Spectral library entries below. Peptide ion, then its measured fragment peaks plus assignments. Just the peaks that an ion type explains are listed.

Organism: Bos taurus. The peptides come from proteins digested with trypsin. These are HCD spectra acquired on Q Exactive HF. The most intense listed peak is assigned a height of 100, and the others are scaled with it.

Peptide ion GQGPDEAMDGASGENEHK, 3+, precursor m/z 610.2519
147.11(49.8) y1
169.06(99.4) b2-NH3
186.09(100.0) b2
216.10(31.3) int(GAS)
226.08(17.3) b3-NH3
243.11(21.3) b3
244.09(16.7) int(DGA)
270.11(38.8) int(GPD)
273.12(23.1) int(GASG)
284.17(18.1) y2
399.15(20.5) int(GPDE)
713.32(62.7) y6
800.35(88.8) y7
928.41(41.3) y9
1043.43(41.9) y10
1174.47(25.6) y11
Reliability: 0.99

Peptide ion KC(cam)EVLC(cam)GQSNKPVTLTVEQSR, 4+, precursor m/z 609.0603
175.12(27.4) y1
390.21(21.9) y3
517.25(22.6) b4
519.25(100.0) y4
618.32(52.7) y5
630.33(32.5) b5
719.37(63.9) y6
773.34(24.3) b6-NH3
790.36(15.8) b6
832.45(18.2) y7
847.38(11.7) b7
Reliability: 0.99